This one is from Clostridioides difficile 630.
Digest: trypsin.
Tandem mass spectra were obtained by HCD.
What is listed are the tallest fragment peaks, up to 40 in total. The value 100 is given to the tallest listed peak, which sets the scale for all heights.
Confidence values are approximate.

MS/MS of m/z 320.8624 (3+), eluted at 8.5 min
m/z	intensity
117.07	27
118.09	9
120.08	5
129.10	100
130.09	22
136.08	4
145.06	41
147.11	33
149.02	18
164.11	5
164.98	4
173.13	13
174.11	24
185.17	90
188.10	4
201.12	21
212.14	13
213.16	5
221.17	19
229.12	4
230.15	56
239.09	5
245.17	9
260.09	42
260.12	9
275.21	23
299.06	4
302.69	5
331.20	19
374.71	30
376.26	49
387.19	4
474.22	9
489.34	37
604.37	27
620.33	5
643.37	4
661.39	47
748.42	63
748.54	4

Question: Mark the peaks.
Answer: 147.11 is y1; 275.21 is y2; 376.26 is y3; 489.34 is y4; 245.17 is y4(2+); 604.37 is y5; 302.69 is y5(2+); 661.39 is y6; 331.20 is y6(2+); 748.42 is y7; 374.71 is y7(2+); 213.16 is b2; 129.10 is y1-18; 130.09 is y1-17; 643.37 is y6-18; 185.17 is a2; 117.07 is internal SG-28; 145.06 is internal SG; 173.13 is internal IS-28; 201.12 is internal IS; 212.14 is internal TK-18; 229.12 is internal DI; 230.15 is internal TK; 260.09 is internal SGD; 387.19 is internal GDIT

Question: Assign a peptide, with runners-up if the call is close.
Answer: VISGDITKK
Confidence: confident, 99%
Alternative assignments: n/a

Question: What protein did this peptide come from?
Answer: Ion-translocating oxidoreductase complex subunit B (rnfB, Q18B01), residues 259 to 267.

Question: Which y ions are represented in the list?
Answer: y1, y2, y3, y4, y5, y6 and y7.

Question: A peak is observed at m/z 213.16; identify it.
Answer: m/z 213.16 is assigned as b2, that is, the first 2 residues (VI), charge 1+.